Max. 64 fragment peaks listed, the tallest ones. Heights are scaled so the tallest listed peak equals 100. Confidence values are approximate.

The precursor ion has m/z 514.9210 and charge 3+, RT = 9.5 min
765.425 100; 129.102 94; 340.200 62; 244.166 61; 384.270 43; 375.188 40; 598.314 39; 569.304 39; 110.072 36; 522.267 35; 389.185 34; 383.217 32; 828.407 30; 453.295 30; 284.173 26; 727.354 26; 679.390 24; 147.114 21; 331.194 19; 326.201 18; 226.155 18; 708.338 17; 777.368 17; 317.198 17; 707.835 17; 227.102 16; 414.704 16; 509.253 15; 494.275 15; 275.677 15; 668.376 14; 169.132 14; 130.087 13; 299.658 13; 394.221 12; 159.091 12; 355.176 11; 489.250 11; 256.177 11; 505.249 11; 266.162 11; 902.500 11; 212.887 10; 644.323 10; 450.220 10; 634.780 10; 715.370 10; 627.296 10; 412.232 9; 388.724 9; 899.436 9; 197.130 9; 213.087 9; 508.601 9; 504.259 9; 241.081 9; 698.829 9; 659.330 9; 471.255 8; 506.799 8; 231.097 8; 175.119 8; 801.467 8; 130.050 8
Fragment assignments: H immonium (110.072), b2(2+) (129.102), y1-NH3 (130.087), y1 (147.114), W immonium (159.091), y2-H2O (266.162), y2 (284.173), y4(2+) (299.658), y5-H2O(2+) (355.176), y3-H2O (394.221), y3 (412.232), y6(2+) (414.704), y7(2+) (450.220), parent-NH3(3+) (509.253), y4 (598.314), b5-NH3 (627.296), y10-H2O(2+) (634.780), b5 (644.323), b11(2+) (698.829), y11(2+) (707.835), y11(2+) M+1 (708.338), b6 (715.370), y5 (727.354), y6 (828.407), y7 (899.436)
Sequence: KKEEEATEWQHK (near certain, 99%)
Mods: none
Calculated monoisotopic mass: 1541.7474 Da
Precursor error: -4.0 ppm
Cleavages seen: 9 of 11
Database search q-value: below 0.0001
Protein: Radixin (Rdx, P26043)
Position in protein: 437-448
Measured neutral mass: 1541.741 Da
Residues the ladder does not order: none

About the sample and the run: The biological source of the sample is Mus musculus. The peptides result from digestion with trypsin. The fragmentation method was HCD, and the measurements were made on Q Exactive HF.